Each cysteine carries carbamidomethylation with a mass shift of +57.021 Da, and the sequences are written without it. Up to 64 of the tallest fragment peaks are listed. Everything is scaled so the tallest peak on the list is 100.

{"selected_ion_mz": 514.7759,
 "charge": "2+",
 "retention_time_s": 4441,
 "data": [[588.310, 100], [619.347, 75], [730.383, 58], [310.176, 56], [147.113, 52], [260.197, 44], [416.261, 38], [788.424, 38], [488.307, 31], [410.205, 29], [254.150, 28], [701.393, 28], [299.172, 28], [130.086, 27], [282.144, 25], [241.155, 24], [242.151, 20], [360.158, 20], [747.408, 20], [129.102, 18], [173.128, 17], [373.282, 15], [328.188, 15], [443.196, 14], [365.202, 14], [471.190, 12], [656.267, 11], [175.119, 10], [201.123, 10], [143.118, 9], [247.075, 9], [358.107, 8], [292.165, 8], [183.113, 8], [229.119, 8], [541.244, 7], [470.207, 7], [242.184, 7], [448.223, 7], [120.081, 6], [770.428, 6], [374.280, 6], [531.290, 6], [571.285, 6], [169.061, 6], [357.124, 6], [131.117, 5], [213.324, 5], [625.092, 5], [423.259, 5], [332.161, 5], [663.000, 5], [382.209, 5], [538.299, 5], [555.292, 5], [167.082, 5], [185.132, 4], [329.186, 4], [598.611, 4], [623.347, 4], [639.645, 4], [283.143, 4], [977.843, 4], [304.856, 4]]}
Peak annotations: {"y1": 147.113, "y2": 260.197, "y3": 373.282, "y4": 488.307, "y5": 619.347, "y5^2": 310.176, "y6": 747.408, "b2": 169.061, "b3": 282.144, "b4": 410.205, "b5": 541.244, "b6": 656.267, "y1-18": 129.102, "y1-17": 130.086, "y2-18": 242.184, "y6-17": 730.383, "y6-18^2": 365.202, "a3": 254.150, "a4": 382.209, "int. DI-28": 201.123, "int. DI": 229.119, "int. LQ": 242.151, "int. MD": 247.075, "int. GLQ": 299.172, "int. MDI": 360.158}
Top hit: [-17.0265]-QGLQMDILK (confidence 99%)
Modifications: cyclisation to pyroglutamate on the N-terminus | Chemical formula: C45H77N11O14S | Calculated mass: 1027.5372 Da | Precursor mass error: +0.0 ppm | Share of listed intensity explained: 58% | Protein match: Vesicular inhibitory amino acid transporter (Slc32a1, O35633) | Residues: 56-64 | Precursor neutral mass: 1027.537 Da | Residues whose order the peaks leave open: Q1-G2

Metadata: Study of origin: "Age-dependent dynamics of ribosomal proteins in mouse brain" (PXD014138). Species of origin: Mus musculus. Recorded for this sample: strain: CD-1 IGS. The peptides come from proteins digested with trypsin. Which instrument? Orbitrap Fusion.